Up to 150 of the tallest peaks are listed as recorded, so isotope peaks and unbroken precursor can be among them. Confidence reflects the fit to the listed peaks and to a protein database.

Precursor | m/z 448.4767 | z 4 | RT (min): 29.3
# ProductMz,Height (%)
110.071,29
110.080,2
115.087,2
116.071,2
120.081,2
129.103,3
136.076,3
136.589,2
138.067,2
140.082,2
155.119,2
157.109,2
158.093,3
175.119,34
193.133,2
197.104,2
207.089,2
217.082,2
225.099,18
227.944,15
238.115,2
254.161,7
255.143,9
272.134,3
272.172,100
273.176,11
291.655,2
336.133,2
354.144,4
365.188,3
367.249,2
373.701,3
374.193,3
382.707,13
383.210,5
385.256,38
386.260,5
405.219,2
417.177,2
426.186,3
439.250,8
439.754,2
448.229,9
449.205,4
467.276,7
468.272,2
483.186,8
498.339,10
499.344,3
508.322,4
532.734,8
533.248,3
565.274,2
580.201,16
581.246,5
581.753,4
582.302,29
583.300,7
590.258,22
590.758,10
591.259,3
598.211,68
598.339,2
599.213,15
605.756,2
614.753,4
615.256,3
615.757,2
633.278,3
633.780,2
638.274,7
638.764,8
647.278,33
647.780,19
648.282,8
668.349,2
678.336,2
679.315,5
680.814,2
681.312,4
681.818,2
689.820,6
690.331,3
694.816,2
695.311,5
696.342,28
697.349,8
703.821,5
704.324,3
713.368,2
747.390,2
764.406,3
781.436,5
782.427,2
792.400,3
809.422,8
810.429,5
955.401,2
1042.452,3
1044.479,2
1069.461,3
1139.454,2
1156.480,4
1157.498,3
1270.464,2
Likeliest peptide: HSEEDPRVNDNLIPR 99%
Mods: none
Elemental formula: C74H119N25O27
Error: +3.9 ppm
Bonds covered: 10 of 14
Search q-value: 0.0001
Neutral mass: 1789.878 Da
Residues the ladder does not order: H1-S2, P6-R7, V8-D10
Fragment annotation:
imm(H)	110.071
y2^2	136.589
y1-H2O	157.109
y1-NH3	158.093
y1	175.119
y3^2	193.133
a2	197.104
b2-H2O	207.089
int(SE)	217.082
b2	225.099
y2-H2O	254.161
y2-NH3	255.143
y2	272.172
y2+i	273.176
b3-H2O	336.133
b3	354.144
y3	385.256
y3+i	386.260
b7-H2O^2	417.177
b7^2	426.186
int(PRVN)	467.276
b4	483.186
y4	498.339
y4+i	499.344
b5-H2O	580.201
b10-H2O^2	581.246
b10-H2O^2+i	581.753
int(PRVND)	582.302
int(PRVND)+i	583.300
b10^2	590.258
b10^2+i	590.758
b10^2+2i	591.259
b5	598.211
b5+i	599.213
b11-H2O^2	638.274
b11-NH3^2	638.764
b11^2	647.278
b11^2+i	647.780
b11^2+2i	648.282
b12-H2O^2	694.816
b12-NH3^2	695.311
int(PRVNDN)	696.342
int(PRVNDN)+i	697.349
b12^2	703.821
b12^2+i	704.324

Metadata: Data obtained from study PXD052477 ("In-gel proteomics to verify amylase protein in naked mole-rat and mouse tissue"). Organisms in this study: Mus musculus and Heterocephalus glaber. Recorded for this sample: extract: in-gel tryptic digest. enzyme=trypsin. The spectra come from Orbitrap Exploris 480, and fragmentation was by HCD.